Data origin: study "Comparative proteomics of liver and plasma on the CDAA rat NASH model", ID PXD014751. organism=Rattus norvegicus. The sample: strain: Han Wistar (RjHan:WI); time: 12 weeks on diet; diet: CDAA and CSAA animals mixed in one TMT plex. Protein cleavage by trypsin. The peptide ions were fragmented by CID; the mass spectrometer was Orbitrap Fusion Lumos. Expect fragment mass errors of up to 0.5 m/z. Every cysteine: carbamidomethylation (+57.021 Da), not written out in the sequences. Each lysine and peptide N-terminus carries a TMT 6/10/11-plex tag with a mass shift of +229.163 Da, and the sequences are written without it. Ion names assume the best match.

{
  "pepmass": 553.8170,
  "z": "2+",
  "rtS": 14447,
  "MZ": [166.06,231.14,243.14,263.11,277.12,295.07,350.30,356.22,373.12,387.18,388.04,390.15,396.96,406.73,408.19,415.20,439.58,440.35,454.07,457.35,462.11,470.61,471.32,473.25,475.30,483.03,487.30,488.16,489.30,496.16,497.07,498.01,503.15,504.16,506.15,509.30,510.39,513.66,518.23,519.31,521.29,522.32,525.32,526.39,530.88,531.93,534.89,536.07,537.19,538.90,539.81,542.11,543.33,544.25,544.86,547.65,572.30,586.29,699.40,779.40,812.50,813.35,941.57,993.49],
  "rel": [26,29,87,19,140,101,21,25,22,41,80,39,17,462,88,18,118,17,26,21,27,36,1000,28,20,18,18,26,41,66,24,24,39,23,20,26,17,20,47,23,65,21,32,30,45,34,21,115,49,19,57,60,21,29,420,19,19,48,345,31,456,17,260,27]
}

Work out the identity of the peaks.
- 166.06: y1
- 295.07: y2
- 408.19: y3
- 521.29: y4
- 586.29: b3
- 699.40: b4
- 812.50: b5
- 941.57: b6
- 277.12: y2-H2O
- 390.15: y3-H2O
- 544.86: prec-H2O(2+)
- 522.32: y4 13C
- 813.35: b5 13C

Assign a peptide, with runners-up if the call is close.
  LDQLIEF, strong, 95%

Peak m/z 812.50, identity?
The annotation at m/z 812.50 is b5, which stands for the first 5 residues (LDQLI), charge 1+.

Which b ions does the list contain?
b3, b4, b5 and b6.

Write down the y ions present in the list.
y1, y2, y3 and y4.